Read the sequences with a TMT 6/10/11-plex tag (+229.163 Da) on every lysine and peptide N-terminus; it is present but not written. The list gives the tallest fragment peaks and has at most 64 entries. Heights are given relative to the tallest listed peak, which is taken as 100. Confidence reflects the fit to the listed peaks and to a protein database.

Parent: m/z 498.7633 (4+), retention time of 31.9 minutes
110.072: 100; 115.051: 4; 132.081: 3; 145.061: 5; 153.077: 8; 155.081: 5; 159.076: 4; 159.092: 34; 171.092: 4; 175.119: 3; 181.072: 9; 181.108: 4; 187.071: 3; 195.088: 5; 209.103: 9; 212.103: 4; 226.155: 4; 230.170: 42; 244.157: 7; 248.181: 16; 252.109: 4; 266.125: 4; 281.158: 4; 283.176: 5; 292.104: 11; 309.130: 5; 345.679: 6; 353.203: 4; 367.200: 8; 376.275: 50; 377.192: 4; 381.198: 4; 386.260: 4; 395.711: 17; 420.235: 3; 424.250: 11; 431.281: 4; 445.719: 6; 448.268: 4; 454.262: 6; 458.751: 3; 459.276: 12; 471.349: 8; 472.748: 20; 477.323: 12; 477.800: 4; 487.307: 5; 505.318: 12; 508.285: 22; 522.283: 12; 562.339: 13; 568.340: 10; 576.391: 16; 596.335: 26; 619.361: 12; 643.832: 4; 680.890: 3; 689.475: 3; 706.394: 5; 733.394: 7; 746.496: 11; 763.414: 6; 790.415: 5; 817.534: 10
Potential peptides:
  TGAHHGPGVWGSGGEK, 0.99
Elemental formula: C82[13C]8H136N24[15N]2O25
Calculated monoisotopic mass: 1991.0379 Da
Intensity explained: 67%
Precursor neutral mass: 1991.024 Da
Order taken from the database: T1-A3, P7-G8
Fragment annotation: H immonium at 110.072; GG internal at 115.051; GS internal at 145.061; GP internal at 155.081; GE-CO internal at 159.076; W immonium at 159.092; AH-CO internal at 181.108; GE internal at 187.071; HG internal at 195.088; AH internal at 209.103; GPG internal at 212.103; whole tag at 230.170; y2-H2O²⁺ at 244.157; GAH internal at 266.125; b5²⁺ at 367.200; y1 at 376.275; b6²⁺ at 395.711; a3 at 431.281; b3 at 459.276; b8²⁺ at 472.748; y2-H2O at 487.307; y2 at 505.318; b9²⁺ at 522.283; y3 at 562.339; a4 at 568.340; b4 at 596.335; y4 at 619.361; b11²⁺ at 643.832; y5 at 706.394; b5 at 733.394; y6 at 763.414; b6 at 790.415

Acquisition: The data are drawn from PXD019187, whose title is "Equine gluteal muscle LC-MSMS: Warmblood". The material is from Equus caballus. Sample details: strain: Warmblood; material: gluteus medius muscle; mixed groups: myofibrillar myopathy and control horses in one TMT10 set; extract: RIPA buffer protein extract, tryptic peptides. The protein sample was treated with trypsin for digestion. Instrument = Q Exactive HF.